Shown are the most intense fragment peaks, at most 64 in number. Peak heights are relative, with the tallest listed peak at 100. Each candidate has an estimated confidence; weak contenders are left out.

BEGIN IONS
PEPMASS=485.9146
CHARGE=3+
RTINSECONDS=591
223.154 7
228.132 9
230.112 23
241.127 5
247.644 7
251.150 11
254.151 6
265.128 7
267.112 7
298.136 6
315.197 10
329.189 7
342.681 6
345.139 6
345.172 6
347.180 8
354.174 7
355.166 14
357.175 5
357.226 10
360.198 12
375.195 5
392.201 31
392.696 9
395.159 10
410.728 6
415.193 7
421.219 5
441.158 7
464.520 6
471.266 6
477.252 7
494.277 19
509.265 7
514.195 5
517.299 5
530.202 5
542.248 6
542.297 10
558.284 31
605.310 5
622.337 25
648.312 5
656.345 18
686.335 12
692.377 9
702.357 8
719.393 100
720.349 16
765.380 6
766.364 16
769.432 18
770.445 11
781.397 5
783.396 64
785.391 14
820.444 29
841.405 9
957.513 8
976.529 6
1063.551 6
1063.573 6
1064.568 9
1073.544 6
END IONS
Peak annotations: {"b2": 230.112, "y3-CH4SO": 357.226, "y6-CH4SO(2+)": 360.198, "y6(2+)": 392.201, "y3": 421.219, "b10-H2O(2+)": 509.265, "y4": 558.284, "y11-NH3(2+)": 605.310, "y5-CH4SO": 622.337, "y5": 686.335, "y6-CH4SO": 719.393, "y6-NH3": 766.364, "y6": 783.396, "y7-CH4SO": 820.444, "y9-CH4SO": 976.529}
Plausible peptides:
1) TQVSGVTPQHM[Oxidation]VR [very likely]
Modified residues: oxidation on M11 | Elemental formula: C60H102N20O20S | Calculated monoisotopic mass: 1454.7300 Da | Mass error: -5.5 ppm | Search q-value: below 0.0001 | Observed mass: 1454.722 Da

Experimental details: The specimen is from Mus musculus. Sample conditions: material: spleen macrophages; health: beta-thalassemia; genotype: Hbbth3/+ (heterozygous beta1/beta2 globin deletion). Protein digestion was performed with trypsin. Measurements were performed with timsTOF Pro 2 as the instrument.